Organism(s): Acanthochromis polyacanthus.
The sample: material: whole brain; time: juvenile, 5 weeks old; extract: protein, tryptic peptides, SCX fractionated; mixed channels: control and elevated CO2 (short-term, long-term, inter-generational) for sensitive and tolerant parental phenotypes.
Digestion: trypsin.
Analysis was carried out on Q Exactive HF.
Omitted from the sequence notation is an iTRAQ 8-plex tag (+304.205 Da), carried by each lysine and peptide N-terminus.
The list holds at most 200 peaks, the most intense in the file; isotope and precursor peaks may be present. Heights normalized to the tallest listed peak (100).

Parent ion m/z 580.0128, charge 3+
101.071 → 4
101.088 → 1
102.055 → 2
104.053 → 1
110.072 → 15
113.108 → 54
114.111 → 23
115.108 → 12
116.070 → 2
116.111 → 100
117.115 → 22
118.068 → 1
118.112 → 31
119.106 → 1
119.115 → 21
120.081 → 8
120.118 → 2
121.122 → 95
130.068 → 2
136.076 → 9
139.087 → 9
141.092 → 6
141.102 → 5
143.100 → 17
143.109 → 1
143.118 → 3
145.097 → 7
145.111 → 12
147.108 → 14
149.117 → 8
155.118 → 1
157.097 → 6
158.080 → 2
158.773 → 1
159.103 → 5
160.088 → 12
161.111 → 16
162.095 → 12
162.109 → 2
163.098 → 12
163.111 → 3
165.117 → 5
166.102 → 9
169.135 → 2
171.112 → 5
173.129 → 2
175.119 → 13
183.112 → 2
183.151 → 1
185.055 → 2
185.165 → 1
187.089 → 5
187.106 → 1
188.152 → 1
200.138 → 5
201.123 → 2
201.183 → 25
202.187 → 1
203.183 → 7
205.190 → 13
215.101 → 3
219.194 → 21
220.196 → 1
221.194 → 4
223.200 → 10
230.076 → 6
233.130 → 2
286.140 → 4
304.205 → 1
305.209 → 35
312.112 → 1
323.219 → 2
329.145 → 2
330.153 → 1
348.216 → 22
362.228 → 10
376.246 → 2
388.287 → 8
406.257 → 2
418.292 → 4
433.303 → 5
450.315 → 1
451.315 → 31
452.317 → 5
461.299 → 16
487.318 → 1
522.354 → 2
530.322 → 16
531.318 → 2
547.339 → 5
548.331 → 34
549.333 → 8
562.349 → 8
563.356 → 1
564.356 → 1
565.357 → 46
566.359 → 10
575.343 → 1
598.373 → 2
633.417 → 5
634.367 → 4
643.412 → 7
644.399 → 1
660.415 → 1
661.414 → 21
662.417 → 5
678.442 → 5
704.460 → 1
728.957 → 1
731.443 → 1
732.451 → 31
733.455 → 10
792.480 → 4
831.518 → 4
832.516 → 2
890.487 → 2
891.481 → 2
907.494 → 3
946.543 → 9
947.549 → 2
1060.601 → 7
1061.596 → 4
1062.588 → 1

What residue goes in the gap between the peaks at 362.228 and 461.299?
The separation is 99.071, consistent with valine (V) at residue mass 99.068.

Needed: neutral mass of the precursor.
From (m/z − 1.00728) × 3 we get 1737.017 Da.

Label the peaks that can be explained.
113.108 tag reporter
114.111 tag reporter
115.108 tag reporter
116.111 tag reporter
117.115 tag reporter
118.112 tag reporter
119.106 tag reporter
119.115 tag reporter
120.118 tag reporter
121.122 tag reporter
286.140 int. AVD
305.209 cleaved tag
329.145 int. VDN
362.228 b(1)
433.303 a(2)
451.315 y(1)
452.317 y(1)+i
461.299 b(2)
530.322 b(3)-H2O
548.331 b(3)
549.333 b(3)+i
565.357 y(2)
566.359 y(2)+i
633.417 a(4)
661.414 b(4)
662.417 b(4)+i
678.442 y(3)
704.460 a(5)
732.451 b(5)
733.455 b(5)+i
792.480 y(4)
831.518 b(6)
832.516 b(6)+i
890.487 y(5)-NH3
946.543 b(7)
947.549 b(7)+i

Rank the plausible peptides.
* GVSIAVDNINK - secure, 99%